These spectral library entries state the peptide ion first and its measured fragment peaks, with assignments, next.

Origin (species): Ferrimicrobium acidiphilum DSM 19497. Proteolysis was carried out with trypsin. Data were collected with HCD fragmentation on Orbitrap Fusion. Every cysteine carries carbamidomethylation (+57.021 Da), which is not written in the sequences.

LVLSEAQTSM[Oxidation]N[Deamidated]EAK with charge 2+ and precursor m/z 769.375
130.232 5
150.925 5
165.828 6
170.075 6
173.382 11
173.400 32
185.165 52 a(2)
209.308 5
213.160 77 b(2)
218.151 6 y(2)
234.089 6
312.155 8
326.244 18 b(3)
331.534 8
462.223 11 y(4)
609.261 10 y(5)
632.295 6 y(6)-CH4SO
647.223 7
654.297 17 y(12)-H2O++
663.301 40 y(12)++
696.291 27 y(6)
733.344 8 y(7)-CH4SO
760.377 19 prec-H2O++
797.339 50 y(7)
861.395 9 y(8)-CH4SO
907.379 8 y(8)-H2O
908.361 12 y(8)-NH3
925.399 42 y(8)
932.432 11 y(9)-CH4SO
996.433 88 y(9)
1125.477 48 y(10)
1148.523 11
1194.496 11 y(11)-H2O
1195.495 11 y(11)-NH3
1212.509 100 y(11)
1215.242 8
1261.614 12
1325.592 69 y(12)
Confidence: 95%